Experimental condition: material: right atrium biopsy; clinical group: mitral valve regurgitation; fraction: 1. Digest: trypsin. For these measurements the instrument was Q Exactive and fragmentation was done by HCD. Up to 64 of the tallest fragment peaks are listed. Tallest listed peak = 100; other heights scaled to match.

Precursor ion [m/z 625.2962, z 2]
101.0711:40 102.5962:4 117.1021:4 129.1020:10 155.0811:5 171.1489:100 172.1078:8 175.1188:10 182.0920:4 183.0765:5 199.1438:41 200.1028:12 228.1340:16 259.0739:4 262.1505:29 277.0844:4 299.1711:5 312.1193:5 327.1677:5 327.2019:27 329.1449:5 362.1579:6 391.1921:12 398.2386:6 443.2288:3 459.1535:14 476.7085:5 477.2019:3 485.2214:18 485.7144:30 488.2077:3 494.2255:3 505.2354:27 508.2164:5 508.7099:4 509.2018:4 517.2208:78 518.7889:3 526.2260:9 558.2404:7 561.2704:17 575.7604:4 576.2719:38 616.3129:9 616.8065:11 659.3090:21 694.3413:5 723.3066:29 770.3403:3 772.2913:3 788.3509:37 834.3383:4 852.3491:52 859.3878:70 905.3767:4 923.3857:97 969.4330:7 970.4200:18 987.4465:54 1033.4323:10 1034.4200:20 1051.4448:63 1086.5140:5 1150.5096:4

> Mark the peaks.
y1 = 175.1188; y2 = 262.1505; y3 = 391.1921; y4 = 505.2354; y5 = 576.2719; y6 = 723.3066; y6 2+ = 362.1579; y7 = 852.3491; y8 = 923.3857; y9 = 1051.4448; y9 2+ = 526.2260; y10 = 1150.5096; y10 2+ = 575.7604; b2 = 199.1438; b3 = 327.2019; b4 = 398.2386; b8 = 859.3878; y4-NH3 = 488.2077; y6-CH4SO = 659.3090; y7-CH4SO = 788.3509; y7-H2O = 834.3383; y8-H2O = 905.3767; y9-CH4SO = 987.4465; y9-H2O = 1033.4323; y9-NH3 = 1034.4200; y9-CH4SO 2+ = 494.2255; y9-H2O 2+ = 517.2208; y10-CH4SO = 1086.5140; b9-H2O = 970.4200; a2 = 171.1489; QA-CO internal = 172.1078; QA internal = 200.1028; VQ internal = 228.1340; EM(ox)-H2O internal = 259.0739; EM(ox) internal = 277.0844; VQA internal = 299.1711; QAE internal = 329.1449; imm(Q) = 101.0711

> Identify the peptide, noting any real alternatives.
VVQAEM(ox)ANESR (0.99)

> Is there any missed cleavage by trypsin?
Count: 0.

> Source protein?
Fibronectin type III and SPRY domain-containing protein 2 (FSD2, A1L4K1), residues 46 to 56.